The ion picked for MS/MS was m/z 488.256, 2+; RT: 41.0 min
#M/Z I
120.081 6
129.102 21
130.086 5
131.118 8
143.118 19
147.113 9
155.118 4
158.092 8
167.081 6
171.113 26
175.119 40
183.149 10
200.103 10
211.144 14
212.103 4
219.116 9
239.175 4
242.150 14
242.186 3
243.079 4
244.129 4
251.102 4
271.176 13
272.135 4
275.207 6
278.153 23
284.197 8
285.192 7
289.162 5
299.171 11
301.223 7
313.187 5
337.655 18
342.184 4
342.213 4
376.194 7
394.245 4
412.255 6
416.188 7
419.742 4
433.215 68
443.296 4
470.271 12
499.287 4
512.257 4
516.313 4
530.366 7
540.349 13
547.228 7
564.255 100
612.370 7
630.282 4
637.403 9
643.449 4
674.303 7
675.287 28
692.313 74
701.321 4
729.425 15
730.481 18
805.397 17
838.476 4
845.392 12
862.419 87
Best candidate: IGLQMGSNR [0.99]
Theoretical neutral mass: 974.4967 Da; Share of listed intensity explained: 65%; Bond coverage: 8 of 8; Species: Homo sapiens; Precursor neutral mass: 974.497 Da; Residues whose order the peaks leave open: none
Peak identities: 143.118 (a2), 158.092 (y1-NH3), 171.113 (b2), 175.119 (y1), 242.150 (int(LQ)), 272.135 (y2-NH3), 284.197 (b3), 289.162 (y2), 299.171 (int(GLQ)), 337.655 (y6-H2O²⁺), 376.194 (y3), 394.245 (b4-H2O), 412.255 (b4), 416.188 (y4-NH3), 433.215 (y4), 547.228 (y5-NH3), 564.255 (y5), 674.303 (y6-H2O), 675.287 (y6-NH3), 692.313 (y6), 805.397 (y7), 845.392 (y8-NH3), 862.419 (y8)

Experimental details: The sample derives from Homo sapiens. The data were collected using HCD fragmentation.